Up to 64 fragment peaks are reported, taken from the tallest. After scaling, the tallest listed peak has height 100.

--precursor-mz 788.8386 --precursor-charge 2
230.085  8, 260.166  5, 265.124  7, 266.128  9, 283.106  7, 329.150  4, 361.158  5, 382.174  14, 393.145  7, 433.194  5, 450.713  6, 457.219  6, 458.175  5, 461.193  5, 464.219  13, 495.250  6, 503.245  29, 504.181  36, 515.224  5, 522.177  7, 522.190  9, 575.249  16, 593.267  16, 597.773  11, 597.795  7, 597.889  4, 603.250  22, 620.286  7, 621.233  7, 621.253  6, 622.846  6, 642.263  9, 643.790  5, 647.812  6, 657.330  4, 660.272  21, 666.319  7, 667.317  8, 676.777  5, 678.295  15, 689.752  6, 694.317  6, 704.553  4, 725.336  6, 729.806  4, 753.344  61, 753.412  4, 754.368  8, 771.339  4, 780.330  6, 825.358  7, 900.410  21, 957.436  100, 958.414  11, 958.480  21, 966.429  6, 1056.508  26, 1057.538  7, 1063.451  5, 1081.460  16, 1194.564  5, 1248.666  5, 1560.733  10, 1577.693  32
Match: EYGGNVGFSYC(cam)APR
P(correct): 0.90
Modifications: carbamidomethylation on C11; Calculated monoisotopic mass: 1575.6776 Da; Precursor mass error: -9.5 ppm; Cleavages seen: 6 of 13; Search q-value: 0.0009; Source protein: Defensin-like protein 193 (ATTI2, O22866); Organism: Arabidopsis thaliana; Measured neutral mass: 1575.663 Da
Peak identities:
y4	503.25
y5	666.32
y6	753.34
y7	900.41
y7(2+)	450.71
y8	957.44
y9	1056.51
b5-17	504.18
b6-17	603.25
b7-17	660.27
a2	265.12

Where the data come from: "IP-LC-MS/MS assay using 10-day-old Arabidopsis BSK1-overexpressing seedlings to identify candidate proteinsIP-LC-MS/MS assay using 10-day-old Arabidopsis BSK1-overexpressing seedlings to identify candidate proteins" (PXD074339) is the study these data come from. Derived from Arabidopsis thaliana. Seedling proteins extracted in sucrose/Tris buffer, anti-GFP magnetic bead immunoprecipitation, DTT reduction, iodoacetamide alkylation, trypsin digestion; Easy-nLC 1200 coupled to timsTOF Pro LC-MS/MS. Sample details: material: seedlings; time: 10 days; extract: anti-GFP immunoprecipitation. For digestion, trypsin was used. Recorded with CID fragmentation (instrument: timsTOF Pro).